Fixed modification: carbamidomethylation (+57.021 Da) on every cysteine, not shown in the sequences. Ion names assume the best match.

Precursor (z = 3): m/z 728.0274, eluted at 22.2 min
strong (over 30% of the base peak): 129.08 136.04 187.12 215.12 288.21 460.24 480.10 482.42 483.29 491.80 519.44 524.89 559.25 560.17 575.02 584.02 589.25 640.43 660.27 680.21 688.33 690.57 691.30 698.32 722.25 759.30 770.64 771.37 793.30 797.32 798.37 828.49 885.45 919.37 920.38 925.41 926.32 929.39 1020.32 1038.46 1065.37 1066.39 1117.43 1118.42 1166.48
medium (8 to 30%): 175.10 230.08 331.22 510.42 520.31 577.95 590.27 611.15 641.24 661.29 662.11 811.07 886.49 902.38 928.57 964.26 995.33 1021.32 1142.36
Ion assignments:
y1: 175.10
y4: 460.24
y5: 589.25
y6: 688.33
y7: 759.30
y8: 919.37
y9: 1020.32
y9^2+: 510.42
y10: 1117.43
y10^2+: 559.25
y12^2+: 698.32
b8: 902.38
b9: 1065.37
b14^2+: 797.32
b18-H2O^2+: 995.33
parent-H2O^3+: 722.25
imm. Y: 136.04
y5 isotope: 590.27
y9 isotope: 1021.32
b9 isotope: 1066.39
y10 isotope: 1118.42
Proposed peptide: KGDMKLDNYPTCAVEALTR
P(correct): 0.99
Mods: only the fixed ones
Elemental formula: C92H152N26O31S2
Monoisotopic mass: 2181.0558 Da
Protein match: Integrator complex subunit 15 (IntS15, Q9VPF9)
Location: 14-32
Species: Drosophila melanogaster
Precursor neutral mass: 2181.060 Da
Order not shown by the fragments: K1-D7, A16-T18

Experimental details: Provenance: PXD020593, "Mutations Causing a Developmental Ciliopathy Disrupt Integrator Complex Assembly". The study's record names Drosophila melanogaster and Homo sapiens. Protease for the digest: trypsin. Run on Orbitrap Fusion. Fragment tolerance: 0.5 m/z.